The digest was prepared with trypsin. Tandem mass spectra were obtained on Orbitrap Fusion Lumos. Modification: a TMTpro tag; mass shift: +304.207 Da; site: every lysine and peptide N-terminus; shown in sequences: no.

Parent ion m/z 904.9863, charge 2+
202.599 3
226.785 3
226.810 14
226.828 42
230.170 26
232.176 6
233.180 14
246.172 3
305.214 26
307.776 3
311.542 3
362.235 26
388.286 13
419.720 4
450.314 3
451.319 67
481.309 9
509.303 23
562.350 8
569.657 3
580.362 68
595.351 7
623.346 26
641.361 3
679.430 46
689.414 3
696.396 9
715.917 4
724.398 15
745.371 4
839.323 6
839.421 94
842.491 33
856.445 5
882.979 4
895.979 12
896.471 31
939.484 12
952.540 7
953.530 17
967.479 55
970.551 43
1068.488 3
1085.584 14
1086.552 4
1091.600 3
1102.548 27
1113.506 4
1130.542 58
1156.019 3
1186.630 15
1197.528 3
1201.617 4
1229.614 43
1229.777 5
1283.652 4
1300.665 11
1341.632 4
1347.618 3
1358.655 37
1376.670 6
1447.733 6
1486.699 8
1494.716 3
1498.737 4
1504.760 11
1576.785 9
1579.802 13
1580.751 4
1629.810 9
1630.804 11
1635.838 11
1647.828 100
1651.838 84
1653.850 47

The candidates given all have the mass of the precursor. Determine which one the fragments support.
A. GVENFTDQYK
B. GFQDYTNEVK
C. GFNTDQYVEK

C: GFNTDQYVEK. Number of matched b and y ions: 4 for A, 8 for B and 18 for C.

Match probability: 99%
Labelled peaks:
305.214  intact tag
362.235  b1
451.319  y1
481.309  a2
509.303  b2
562.350  y2-H2O
580.362  y2
595.351  a3
623.346  b3
679.430  y3
696.396  a4
724.398  b4
839.421  b5
842.491  y4
895.979  prec-H2O++
896.471  prec-NH3++
939.484  a6
952.540  y5-H2O
953.530  y5-NH3
967.479  b6
970.551  y5
1085.584  y6
1102.548  a7
1113.506  b7-NH3
1130.542  b7
1186.630  y7
1201.617  a8
1229.614  b8
1283.652  y8-NH3
1300.665  y8
1341.632  b9-NH3
1358.655  b9
1447.733  y9